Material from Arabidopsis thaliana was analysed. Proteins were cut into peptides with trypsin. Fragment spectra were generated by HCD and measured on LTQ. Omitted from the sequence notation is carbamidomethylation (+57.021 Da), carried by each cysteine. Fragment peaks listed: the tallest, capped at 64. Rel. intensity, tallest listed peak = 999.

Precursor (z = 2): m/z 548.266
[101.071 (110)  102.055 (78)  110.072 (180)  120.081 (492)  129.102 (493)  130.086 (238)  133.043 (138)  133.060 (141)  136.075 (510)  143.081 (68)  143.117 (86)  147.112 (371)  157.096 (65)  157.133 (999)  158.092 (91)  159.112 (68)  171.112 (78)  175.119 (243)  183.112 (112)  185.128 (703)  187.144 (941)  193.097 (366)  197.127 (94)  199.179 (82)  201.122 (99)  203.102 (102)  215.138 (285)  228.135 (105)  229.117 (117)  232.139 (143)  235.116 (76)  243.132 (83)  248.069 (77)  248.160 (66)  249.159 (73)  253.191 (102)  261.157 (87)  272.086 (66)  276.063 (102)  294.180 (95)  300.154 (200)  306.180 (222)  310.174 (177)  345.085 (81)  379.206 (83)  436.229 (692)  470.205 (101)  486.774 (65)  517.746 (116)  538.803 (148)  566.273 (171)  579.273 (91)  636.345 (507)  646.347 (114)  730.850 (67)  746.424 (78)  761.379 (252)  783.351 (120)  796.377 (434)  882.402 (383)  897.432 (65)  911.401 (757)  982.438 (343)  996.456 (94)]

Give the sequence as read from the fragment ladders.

The precursor at m/z 548.266, charge 2+, has a neutral mass of 1094.517 Da.

With water plus a proton (19.018) as the starting point, the y ladder from the C-terminus reads:
y1 175.119: +156.101 = R
y2 232.139: +57.020 = G
y3 379.206: +147.067 = F
y4 436.229: +57.023 = G
y6 636.345: +200.116 = maybe L/I + S, or T + V; order not shown
y7 796.377: +160.032 = C(+57.02)
y8 911.401: +115.024 = D
y9 982.438: +71.037 = A
Spacing between the final y ion and MH+: 113.09 = L/I

b series, read from the N-terminus, starting from a proton (1.007):
b2 185.128: +184.121 = maybe A + L/I; order not shown
b3 300.154: +115.026 = D

So far the sequence reads LADC(200.116 Da)GFGR, with masses in place of the unread parts. Read L as L or I.

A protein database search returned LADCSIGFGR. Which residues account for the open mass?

The gap of 200.116 is SI, calculated 200.116.
Calculated mass 1094.518 Da; observed 1094.517 Da.

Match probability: 99%
Explained peaks:
immonium F: 120.081
immonium C(cam): 133.043
IG-CO internal: 143.117
a2: 157.133
y1-NH3: 158.092
IG internal: 171.112
y1: 175.119
SI-H2O internal: 183.112
b2: 185.128
SI internal: 201.122
y2: 232.139
CS internal: 248.069
DC internal: 276.063
b3: 300.154
y3: 379.206
y4: 436.229
y6: 636.345
y7: 796.377
y8: 911.401
y9: 982.438